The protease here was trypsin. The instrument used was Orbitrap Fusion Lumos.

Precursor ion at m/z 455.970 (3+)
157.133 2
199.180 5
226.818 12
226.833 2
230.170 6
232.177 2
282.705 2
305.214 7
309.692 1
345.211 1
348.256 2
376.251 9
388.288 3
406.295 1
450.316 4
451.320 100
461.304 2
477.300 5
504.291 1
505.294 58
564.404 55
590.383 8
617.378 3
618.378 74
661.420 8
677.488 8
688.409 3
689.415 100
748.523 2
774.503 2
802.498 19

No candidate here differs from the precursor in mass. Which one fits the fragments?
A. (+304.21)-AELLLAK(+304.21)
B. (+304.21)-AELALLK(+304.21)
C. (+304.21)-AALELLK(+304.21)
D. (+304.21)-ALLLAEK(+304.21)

Answer: B
The number of matched b and y ions is 5 for A, 10 for B, 7 for C and 2 for D.

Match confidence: almost certain
Ions assigned: 282.705 = y2²⁺ | 305.214 = cleaved tag | 348.256 = a1 | 376.251 = b1 | 451.320 = y1 | 477.300 = a2 | 505.294 = b2 | 564.404 = y2 | 590.383 = a3 | 618.378 = b3 | 661.420 = a4 | 677.488 = y3 | 689.415 = b4 | 748.523 = y4 | 774.503 = a5 | 802.498 = b5